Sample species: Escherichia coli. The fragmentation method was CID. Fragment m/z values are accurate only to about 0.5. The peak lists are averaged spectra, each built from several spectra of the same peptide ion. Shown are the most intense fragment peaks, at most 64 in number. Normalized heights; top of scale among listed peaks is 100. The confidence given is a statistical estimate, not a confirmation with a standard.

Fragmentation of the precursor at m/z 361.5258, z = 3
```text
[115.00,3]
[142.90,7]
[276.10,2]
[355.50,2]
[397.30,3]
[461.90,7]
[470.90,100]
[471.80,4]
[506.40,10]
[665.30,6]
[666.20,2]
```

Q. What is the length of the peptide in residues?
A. 9 residues long.

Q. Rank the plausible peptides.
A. {"AAFKPTYER": 0.99}

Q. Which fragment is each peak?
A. 470.90 y7++, 506.40 y8++, 142.90 b2, 461.90 y7-H2O++, 665.30 y5, 397.30 y6++, 115.00 a2, 355.50 parent-H2O+++, 666.20 y5 isotope

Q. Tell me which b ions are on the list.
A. b2.

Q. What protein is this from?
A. 6-carboxy-5,6,7,8-tetrahydropterin synthase (queD, P65870), residues 60 to 68.

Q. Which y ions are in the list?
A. y5, y6, y7 and y8.

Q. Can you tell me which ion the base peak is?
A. It is y7++ at m/z 470.90: the last 7 residues (FKPTYER), charge 2+.